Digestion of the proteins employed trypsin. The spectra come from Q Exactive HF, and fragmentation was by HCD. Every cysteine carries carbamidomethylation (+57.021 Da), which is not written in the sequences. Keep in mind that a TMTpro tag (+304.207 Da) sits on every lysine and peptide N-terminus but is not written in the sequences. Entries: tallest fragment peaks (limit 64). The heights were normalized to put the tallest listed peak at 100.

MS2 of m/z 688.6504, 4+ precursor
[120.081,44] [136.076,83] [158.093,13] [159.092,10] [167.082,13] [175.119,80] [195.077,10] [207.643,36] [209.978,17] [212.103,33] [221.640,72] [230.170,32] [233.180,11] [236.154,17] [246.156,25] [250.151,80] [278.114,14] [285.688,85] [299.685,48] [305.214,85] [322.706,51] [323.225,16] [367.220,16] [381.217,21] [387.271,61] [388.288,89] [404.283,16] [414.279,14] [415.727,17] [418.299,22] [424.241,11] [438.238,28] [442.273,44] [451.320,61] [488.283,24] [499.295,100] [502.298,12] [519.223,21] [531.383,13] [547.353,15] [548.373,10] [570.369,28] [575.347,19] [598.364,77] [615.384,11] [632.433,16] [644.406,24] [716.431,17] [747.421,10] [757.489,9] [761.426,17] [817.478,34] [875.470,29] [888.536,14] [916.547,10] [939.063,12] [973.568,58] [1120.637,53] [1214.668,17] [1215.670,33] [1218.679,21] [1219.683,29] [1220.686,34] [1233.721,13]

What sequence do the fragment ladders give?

Since the precursor at m/z 688.6504 has charge 4+, its neutral mass is 2750.572 Da.

y ions: C-terminus first, starting mass water plus a proton (19.018):
y1 175.119: +156.101 = R
y3 387.271: +212.152 = perhaps L/I + V (order unknown)
y4 502.298: +115.027 = D
y5 615.384: +113.086 = L/I
y6 716.431: +101.047 = T
y7 817.478: +101.047 = T
y8 916.547: +99.069 = V
y9 973.568: +57.021 = G
y10 1120.637: +147.069 = F
y11 1233.721: +113.084 = L/I
Difference between MH+ and the last y ion: 1517.86 = a stretch of undetermined residues

For the b series, read from the N-terminus and start from a proton (1.007):
b1 442.273: +441.266 = H with the terminal +304.21
b2 499.295: +57.022 = G
b3 598.364: +99.069 = V
b4 761.426: +163.062 = Y
b5 875.470: +114.044 = N

b 875.470 plus y 1233.721 differs from the neutral mass plus two protons by 643.40 = a stretch of undetermined residues

So far the sequence reads HGVYN<gap 643.40>LFGVTTLD<gap 212.152>R, with masses in place of the unread parts. Leu and Ile weigh the same, so both are written L.

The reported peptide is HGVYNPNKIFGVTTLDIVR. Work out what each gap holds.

Gap 643.40 -> PNK[TMTpro] (643.398)
Gap 212.152 -> IV (212.152)
The whole peptide comes to 2750.573 Da, against 2750.572 measured.

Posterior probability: 99%
Explained peaks: imm. F = 120.08 | imm. Y = 136.08 | y1-NH3 = 158.09 | y1 = 175.12 | internal NP = 212.10 | b1^2 = 221.64 | b2^2 = 250.15 | internal YN = 278.11 | b3^2 = 299.69 | whole tag = 305.21 | b4^2 = 381.22 | y3 = 387.27 | a1 = 414.28 | b5^2 = 438.24 | b1 = 442.27 | b2 = 499.30 | y4 = 502.30 | internal NK = 547.35 | a3 = 570.37 | b3 = 598.36 | y5 = 615.38 | internal PNK = 644.41 | y6 = 716.43 | internal PNKI = 757.49 | b4 = 761.43 | y7 = 817.48 | b5 = 875.47 | y8 = 916.55 | y14^2 = 939.06 | y9 = 973.57 | y10 = 1120.64 | y11 = 1233.72